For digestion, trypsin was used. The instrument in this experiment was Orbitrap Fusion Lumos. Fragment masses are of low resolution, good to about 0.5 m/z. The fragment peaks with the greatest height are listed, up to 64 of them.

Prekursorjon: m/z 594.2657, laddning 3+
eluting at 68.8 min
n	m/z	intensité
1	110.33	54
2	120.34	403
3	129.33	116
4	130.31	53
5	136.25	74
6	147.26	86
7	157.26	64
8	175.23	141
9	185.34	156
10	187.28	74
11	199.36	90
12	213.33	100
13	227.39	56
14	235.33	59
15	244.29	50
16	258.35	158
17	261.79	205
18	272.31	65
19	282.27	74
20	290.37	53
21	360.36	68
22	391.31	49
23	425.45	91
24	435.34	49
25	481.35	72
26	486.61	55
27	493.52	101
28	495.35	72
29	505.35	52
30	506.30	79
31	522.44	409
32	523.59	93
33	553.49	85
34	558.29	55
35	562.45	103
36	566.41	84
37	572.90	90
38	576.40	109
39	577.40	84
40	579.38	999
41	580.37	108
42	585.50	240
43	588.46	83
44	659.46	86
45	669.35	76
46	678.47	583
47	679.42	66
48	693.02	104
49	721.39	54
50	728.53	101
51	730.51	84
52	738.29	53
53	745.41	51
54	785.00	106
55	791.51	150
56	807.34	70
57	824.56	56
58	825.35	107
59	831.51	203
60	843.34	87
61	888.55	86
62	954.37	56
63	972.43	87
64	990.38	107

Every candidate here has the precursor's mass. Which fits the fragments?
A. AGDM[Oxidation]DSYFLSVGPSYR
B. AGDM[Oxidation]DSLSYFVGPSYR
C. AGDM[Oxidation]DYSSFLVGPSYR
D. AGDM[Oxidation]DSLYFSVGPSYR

AGDM[Oxidation]DYSSFLVGPSYR, choice C. Counting the matched b and y ions gives 12 for A, 13 for B, 16 for C and 12 for D.

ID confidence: 99%
Labelled peaks: y5 = 579.38; y6 = 678.47; y4 = 522.44; immonium F = 120.34; y4++ = 261.79; y7 = 791.51; y1 = 175.23; b2 = 129.33; y5 iso1 = 580.37; b8-H2O = 825.35; b9 = 990.38; y5-NH3 = 562.45; y3++ = 213.33; y4 iso1 = 523.59; y3 = 425.45; b9-H2O = 972.43; b8 = 843.34; p-H2O+++ = 588.46; b5 = 506.30; b6 = 669.35; immonium Y = 136.25; y6 iso1 = 679.42; y1-H2O = 157.26; b7-H2O = 738.29; y5++ = 290.37; y4-NH3 = 505.35; b3 = 244.29; b4 = 391.31